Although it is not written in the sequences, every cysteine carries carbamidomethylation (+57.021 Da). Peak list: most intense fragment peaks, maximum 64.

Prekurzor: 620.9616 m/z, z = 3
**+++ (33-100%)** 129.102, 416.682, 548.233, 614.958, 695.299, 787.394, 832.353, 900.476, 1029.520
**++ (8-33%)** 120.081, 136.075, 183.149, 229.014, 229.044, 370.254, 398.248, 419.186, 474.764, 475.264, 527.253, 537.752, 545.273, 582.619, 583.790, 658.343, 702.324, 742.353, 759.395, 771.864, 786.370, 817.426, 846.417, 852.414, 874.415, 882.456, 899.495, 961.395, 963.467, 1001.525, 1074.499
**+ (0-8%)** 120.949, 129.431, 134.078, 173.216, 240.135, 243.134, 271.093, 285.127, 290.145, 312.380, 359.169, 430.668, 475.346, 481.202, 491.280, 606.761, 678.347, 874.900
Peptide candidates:
- (+42.01)-ASTRSIELEHFEERD: 99%
Mods: acetylation on the N-terminus
Precursor error: -1.1 ppm
Explained intensity: 67%
Bonds covered: 11 of 14
Residues the ladder does not order: S2-R4, R14-D15
Peaks accounted for:
mz,ion
120.081,imm F
243.134,int IE
290.145,y2
416.682,y6^2
419.186,y3
481.202,y7^2
527.253,b5-18
537.752,y8^2
545.273,b5
548.233,y4
583.790,b10^2
614.958,precursor-18^3
658.343,b6
695.299,y5
702.324,y11^2
759.395,a7
771.864,y12-17^2
786.370,b13^2
787.394,b7
832.353,y6
874.415,y14^2
882.456,b8-18
900.476,b8
961.395,y7
1001.525,a9
1029.520,b9
1074.499,y8

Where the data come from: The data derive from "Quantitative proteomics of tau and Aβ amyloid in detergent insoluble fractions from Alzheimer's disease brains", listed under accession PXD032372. The sample was obtained from Homo sapiens. Sample conditions: material: frontal cortex; clinical group: Alzheimer's disease. Enzyme used for proteolysis: Lys-N. The fragmentation method was HCD, and the measurements were made on Orbitrap Eclipse.